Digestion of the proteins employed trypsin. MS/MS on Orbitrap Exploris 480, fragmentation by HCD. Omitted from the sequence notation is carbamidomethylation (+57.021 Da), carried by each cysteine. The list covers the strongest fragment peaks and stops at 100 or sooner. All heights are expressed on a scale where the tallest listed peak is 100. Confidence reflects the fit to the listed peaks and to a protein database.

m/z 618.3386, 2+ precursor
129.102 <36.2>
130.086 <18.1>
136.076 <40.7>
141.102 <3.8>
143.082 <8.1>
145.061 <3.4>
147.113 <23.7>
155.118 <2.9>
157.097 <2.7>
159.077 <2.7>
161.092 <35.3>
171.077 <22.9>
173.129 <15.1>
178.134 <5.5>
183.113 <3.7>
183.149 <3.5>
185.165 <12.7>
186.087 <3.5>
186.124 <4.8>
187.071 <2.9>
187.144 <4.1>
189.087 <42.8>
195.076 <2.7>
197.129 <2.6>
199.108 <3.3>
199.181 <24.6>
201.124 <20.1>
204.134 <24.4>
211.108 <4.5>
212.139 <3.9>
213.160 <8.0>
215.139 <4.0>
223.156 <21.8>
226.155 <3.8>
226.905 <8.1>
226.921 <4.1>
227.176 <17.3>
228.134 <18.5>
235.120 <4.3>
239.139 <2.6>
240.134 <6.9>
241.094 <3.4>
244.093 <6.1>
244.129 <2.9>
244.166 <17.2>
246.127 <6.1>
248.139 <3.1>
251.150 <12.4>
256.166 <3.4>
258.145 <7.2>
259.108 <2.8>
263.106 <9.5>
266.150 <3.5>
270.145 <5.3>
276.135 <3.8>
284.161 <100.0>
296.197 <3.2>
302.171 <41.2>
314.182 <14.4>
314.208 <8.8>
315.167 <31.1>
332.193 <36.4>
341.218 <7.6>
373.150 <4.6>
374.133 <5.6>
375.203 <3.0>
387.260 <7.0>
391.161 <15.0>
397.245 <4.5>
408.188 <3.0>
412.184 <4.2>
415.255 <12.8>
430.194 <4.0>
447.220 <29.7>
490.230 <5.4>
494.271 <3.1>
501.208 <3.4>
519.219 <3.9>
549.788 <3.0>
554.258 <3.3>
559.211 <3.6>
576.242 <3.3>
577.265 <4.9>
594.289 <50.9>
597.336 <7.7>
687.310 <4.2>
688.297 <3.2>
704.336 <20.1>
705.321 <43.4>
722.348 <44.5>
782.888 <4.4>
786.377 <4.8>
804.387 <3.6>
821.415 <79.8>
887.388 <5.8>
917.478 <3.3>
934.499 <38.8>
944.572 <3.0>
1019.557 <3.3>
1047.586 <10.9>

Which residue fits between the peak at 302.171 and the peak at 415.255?
The peaks are 113.084 apart, matching leucine or isoleucine (L/I) with residue mass 113.084.

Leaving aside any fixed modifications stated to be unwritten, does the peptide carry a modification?
No, there is none to report.

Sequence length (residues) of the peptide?
11 amino acid residues.

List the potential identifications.
TSLLVQFDQGK
Estimated confidence: 0.99

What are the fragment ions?
284.161 → b_3-H2O
821.415 → y_7
594.289 → y_5
722.348 → y_6
705.321 → y_6-NH3
189.087 → b_2
302.171 → b_3
934.499 → y_8
332.193 → y_3
129.102 → y_1-H2O
161.092 → a_2
315.167 → y_3-NH3
447.220 → y_4
199.181 → int(LL-CO)
204.134 → y_2
147.113 → y_1
171.077 → b_2-H2O
201.124 → int(SL)
704.336 → y_6-H2O
228.134 → int(VQ)
130.086 → y_1-NH3
227.176 → int(LL)
173.129 → int(SL-CO)
391.161 → int(QFD)
314.182 → y_3-H2O
415.255 → b_4
185.165 → int(LV-CO)
1047.586 → y_9
314.208 → int(SLL)
213.160 → int(LV)
341.218 → int(LVQ)
387.260 → a_4
244.093 → int(DQ)
490.230 → int(VQFD)
577.265 → y_5-NH3
186.124 → y_2-H2O
397.245 → b_4-H2O
430.194 → y_4-NH3
519.219 → int(QFDQ)
276.135 → int(QF)
183.113 → int(SL-H2O)
804.387 → y_7-NH3
186.087 → int(QG)
917.478 → y_8-NH3
296.197 → int(SLL-H2O)
248.139 → int(QF-CO)
375.203 → int(VQF)